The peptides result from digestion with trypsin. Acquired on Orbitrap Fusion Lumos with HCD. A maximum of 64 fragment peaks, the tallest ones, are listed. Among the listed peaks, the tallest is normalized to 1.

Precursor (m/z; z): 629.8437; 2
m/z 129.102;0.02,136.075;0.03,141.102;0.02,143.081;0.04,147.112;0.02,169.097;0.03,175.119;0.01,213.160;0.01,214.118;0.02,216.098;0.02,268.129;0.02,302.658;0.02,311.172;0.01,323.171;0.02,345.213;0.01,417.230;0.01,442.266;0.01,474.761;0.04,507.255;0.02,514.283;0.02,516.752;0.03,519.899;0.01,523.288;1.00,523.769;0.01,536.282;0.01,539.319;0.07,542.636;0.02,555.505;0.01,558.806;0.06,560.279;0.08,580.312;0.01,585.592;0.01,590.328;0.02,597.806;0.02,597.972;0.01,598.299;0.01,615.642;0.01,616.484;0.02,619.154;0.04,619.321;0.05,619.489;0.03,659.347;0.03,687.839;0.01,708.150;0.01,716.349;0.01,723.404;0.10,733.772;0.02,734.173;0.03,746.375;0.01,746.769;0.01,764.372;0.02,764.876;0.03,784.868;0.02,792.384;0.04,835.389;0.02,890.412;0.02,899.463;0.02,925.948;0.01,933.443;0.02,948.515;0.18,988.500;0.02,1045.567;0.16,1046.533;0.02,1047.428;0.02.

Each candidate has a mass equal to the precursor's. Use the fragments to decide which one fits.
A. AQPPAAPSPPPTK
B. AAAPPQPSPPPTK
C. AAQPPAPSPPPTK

AAAPPQPSPPPTK (B). Matched b and y ion counts: 6 for A, 14 for B and 8 for C.

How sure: near certain
Annotation: 147.112 is y1+ +K | 345.213 is y3+ +PT | 442.266 is y4+ +P | 539.319 is y5+ +P | 723.404 is y7+ +PS | 948.515 is y9+ +PQ | 474.761 is y9++ | 1045.567 is y10+ +P | 523.288 is y10++ | 558.806 is y11++ +A | 143.081 is b2+ +AA | 214.118 is b3+ +A | 311.172 is b4+ +P | 536.282 is b6+ +PQ | 129.102 is y1-H2O+ | 417.230 is y8-H2O++ | 514.283 is y10-H2O++ | 141.102 is int. AP-CO | 169.097 is int. AP | 323.171 is int. PPQ | 507.255 is int. PPQPS